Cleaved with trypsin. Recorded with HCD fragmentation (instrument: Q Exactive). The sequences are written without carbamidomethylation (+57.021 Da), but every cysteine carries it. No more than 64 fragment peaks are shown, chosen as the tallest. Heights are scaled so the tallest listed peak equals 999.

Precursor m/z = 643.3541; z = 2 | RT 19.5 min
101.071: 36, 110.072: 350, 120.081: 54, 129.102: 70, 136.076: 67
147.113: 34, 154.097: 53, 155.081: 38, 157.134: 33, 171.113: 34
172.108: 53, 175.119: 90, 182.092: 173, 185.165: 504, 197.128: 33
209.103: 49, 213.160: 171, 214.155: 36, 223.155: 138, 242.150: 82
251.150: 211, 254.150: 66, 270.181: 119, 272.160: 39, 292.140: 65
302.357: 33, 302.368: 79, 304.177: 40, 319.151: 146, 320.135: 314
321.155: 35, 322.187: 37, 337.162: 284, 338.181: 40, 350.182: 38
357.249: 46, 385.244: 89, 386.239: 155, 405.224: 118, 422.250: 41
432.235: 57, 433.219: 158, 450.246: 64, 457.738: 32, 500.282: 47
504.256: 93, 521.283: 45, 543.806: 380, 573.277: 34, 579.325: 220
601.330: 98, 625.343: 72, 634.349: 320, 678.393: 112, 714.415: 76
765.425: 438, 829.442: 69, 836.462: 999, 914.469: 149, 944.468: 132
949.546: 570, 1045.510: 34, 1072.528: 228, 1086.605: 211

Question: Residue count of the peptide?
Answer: Peptide length = 12 residues.

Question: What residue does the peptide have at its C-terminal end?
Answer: Arginine, written R.

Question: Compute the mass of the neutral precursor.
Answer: 1284.694 Da, obtained as 2 × (m/z − 1.00728).

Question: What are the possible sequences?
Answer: {"QAHLASVGAIYR": "99%"}

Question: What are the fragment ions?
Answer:
  101.071 a1
  110.072 immonium H
  136.076 immonium Y
  172.108 a2
  175.119 y1
  182.092 b2-18
  209.103 int(AH)
  223.155 int(HL-28)
  242.150 int(GAI)
  251.150 int(HL)
  254.150 int(LAS-18)
  272.160 int(LAS)
  319.151 b3-18
  320.135 b3-17
  321.155 y2-17
  322.187 int(AHL)
  337.162 b3
  338.181 y2
  422.250 a4
  432.235 b4-18
  433.219 b4-17
  450.246 b4
  504.256 b5-17
  521.283 b5
  543.806 y10^2
  579.325 y5
  634.349 parent-18^2
  678.393 y6
  765.425 y7
  836.462 y8
  949.546 y9
  1086.605 y10

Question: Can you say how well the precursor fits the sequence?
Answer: Calc. m/z 643.3542, error -0.2 ppm.

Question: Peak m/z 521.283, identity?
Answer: The ion at m/z 521.283 is b5, corresponding to the first 5 residues (QAHLA), charge 1+.